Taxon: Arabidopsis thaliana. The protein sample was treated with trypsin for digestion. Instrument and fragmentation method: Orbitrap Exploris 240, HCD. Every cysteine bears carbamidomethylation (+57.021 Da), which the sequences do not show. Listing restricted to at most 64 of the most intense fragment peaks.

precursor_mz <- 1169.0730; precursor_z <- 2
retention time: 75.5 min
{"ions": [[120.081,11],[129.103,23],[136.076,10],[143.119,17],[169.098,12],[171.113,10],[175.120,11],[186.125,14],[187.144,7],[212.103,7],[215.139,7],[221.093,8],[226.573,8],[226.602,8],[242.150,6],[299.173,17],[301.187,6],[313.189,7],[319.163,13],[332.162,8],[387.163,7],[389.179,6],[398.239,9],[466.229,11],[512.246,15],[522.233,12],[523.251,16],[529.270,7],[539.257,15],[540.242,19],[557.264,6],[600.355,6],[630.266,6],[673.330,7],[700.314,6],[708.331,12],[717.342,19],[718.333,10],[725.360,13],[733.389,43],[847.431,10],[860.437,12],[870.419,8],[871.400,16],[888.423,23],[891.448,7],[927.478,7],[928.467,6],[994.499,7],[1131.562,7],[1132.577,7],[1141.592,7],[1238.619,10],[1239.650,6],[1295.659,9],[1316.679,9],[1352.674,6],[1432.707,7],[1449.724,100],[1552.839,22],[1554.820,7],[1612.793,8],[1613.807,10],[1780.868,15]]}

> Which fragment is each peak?
y14+ (1449.724); y7+ (733.389); b10+ (888.423); b7-NH3+ (540.242); a2+ (143.119); b4+ (299.173); y5+ (523.251); b10-NH3+ (871.400); b7-H2O+ (539.257); y17+ (1780.868); internal GK (186.125); b9+ (725.360); y3+ (319.163); b9-NH3+ (708.331); internal PA (169.098); imm(F) (120.081); y4+ (466.229); imm(Y) (136.076); y11+ (1238.619); y8+ (847.431); b2+ (171.113); y15+ isotope (1613.807); y12+ (1295.659); y15+ (1612.793); internal PAY (332.162); b10-H2O+ (870.419); a7+ (529.270); y14-NH3+ (1432.707); y9+ (994.499); y23-H2O++ (1131.562); internal NP (212.103); b3+ (242.150); y13+ (1352.674); internal PLGFGK (600.355); b7+ (557.264)

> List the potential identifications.
GLAGSGNPAYPGGPFFNPLGFGKD (99%)

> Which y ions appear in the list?
y3, y4, y5, y7, y8, y9, y11, y12, y13, y14, y15 and y17.